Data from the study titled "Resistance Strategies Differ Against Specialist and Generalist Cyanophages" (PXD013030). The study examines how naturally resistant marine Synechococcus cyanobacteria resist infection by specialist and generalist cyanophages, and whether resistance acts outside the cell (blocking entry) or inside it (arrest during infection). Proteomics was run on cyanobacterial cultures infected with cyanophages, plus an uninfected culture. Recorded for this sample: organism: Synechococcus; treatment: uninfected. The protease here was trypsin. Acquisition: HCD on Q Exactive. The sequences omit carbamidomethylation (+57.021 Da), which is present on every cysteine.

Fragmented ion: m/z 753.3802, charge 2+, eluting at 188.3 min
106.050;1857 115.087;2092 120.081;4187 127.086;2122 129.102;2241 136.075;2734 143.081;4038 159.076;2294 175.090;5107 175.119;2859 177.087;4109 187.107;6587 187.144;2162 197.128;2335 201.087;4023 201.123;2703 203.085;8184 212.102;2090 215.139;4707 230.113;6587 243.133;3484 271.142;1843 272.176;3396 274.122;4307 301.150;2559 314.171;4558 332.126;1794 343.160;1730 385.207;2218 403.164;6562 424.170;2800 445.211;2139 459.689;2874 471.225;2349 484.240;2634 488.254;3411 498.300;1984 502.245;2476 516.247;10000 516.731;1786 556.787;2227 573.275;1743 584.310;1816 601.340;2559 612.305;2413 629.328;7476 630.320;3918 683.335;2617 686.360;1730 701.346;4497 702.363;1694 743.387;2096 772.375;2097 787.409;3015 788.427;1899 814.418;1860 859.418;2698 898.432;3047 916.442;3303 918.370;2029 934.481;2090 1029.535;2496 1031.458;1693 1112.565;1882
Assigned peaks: y1 106.050, y2 177.087, b2 203.085, b3 274.122, b4 403.164, b5 516.247, b6 629.328, b7 686.360, b8 787.409, b9 916.442, b10 1029.535, y2-H2O 159.076, y3-H2O 230.113, y7-H2O 701.346, y9-H2O 859.418, b9-H2O 898.432, b11-H2O 1112.565, a2 175.090, a5 488.254, a6 601.340, int(QAA) 271.142, int(TQA) 301.150, int(AEL) 314.171, int(MAE) 332.126, int(MAEL) 445.211
Suggested sequence: AMAELLGTELTQAAS 0.99
Mods: none
Formula: C63H108N16O24S
Calculated monoisotopic mass: 1504.7443 Da
Error: +1.0 ppm
Precursor neutral mass: 1504.746 Da
Stretches of unproven order: A1-M2, T11-A13